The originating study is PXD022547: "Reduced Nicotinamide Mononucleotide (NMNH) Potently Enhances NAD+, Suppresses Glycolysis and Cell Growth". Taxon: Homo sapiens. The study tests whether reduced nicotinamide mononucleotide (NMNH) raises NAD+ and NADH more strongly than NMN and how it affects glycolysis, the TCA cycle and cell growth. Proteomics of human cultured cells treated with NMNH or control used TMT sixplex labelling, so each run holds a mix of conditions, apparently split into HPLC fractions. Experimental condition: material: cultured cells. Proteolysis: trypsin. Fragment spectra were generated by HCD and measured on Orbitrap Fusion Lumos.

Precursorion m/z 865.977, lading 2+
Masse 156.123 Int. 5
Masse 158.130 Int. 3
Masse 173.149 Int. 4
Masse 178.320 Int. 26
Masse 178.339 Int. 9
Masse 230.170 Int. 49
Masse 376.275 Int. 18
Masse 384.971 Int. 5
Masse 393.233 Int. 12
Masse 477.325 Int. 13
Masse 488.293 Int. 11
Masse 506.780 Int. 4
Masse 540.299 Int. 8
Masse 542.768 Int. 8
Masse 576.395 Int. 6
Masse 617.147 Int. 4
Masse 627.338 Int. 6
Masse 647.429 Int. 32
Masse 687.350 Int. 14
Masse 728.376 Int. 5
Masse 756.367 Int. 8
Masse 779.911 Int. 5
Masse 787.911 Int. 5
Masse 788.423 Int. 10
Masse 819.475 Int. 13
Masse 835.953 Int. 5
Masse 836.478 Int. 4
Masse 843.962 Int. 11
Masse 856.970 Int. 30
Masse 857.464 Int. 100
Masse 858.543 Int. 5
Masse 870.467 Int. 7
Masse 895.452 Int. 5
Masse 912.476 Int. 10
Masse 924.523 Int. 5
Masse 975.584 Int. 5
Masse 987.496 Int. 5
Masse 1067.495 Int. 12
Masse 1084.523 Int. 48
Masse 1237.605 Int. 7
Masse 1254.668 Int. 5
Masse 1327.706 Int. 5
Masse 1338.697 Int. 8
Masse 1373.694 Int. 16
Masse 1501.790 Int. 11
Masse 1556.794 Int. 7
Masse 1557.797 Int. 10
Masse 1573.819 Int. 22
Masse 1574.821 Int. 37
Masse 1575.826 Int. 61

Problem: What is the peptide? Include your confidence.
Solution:
#1 [TMT6plex]-YFSERGDAVTK[TMT6plex]: secure, 99%

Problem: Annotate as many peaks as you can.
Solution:
intact tag 230.170
y1 376.275
b1 393.233
y2 477.325
y7²⁺ 488.293
b2 540.299
b7²⁺ 542.768
y3 576.395
b3 627.338
y4 647.429
a4 728.376
b4 756.367
y6 819.475
precursor-H2O²⁺ 856.970
precursor-NH3²⁺ 857.464
b5-NH3 895.452
b5 912.476
y7 975.584
b7-NH3 1067.495
b7 1084.523
b9-NH3 1237.605
y10 1338.697

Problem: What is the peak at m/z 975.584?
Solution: m/z 975.584, ion y7, the last 7 residues (RGDAVTK), charge 1+.

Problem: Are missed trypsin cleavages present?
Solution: Missed after R5; count 1.

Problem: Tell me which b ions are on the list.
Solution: b1, b2, b3, b4, b5 and b7.